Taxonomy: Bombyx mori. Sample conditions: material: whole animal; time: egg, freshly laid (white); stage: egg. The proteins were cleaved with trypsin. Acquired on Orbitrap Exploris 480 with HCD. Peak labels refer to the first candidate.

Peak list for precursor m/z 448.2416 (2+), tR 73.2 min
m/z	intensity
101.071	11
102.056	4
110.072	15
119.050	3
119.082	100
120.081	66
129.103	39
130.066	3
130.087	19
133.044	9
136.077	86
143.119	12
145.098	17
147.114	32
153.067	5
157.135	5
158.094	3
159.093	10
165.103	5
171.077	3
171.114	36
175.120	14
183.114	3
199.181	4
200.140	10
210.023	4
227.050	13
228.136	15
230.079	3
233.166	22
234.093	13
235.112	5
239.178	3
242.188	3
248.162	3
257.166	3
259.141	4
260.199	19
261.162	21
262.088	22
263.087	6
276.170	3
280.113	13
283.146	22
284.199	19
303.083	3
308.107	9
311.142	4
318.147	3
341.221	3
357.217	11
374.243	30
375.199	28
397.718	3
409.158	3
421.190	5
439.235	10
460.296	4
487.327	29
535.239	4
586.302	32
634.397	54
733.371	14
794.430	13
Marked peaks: 147.114 y1 +K | 260.199 y2 +L | 374.243 y3 +N | 487.327 y4 +L | 634.397 y5 +F | 794.430 y6 +C[Carbamidomethyl] | 397.718 y6 2+ | 262.088 b2 +TC[Carbamidomethyl] | 409.158 b3 +F | 129.103 y1-H2O | 130.087 y1-NH3 | 242.188 y2-H2O | 357.217 y3-NH3 | 234.093 a2 | 439.235 p-H2O 2+ | 341.221 int LNL | 535.239 int C[Carbamidomethyl]FLN | 120.081 immonium F | 133.044 immonium C(cam)
Assignment: TC[Carbamidomethyl]FLNLK
How sure: 99%
Close rivals: none in contention
Elemental formula: C40H66N10O11S; Monoisotopic mass: 894.4633 Da; Mass error: +5.9 ppm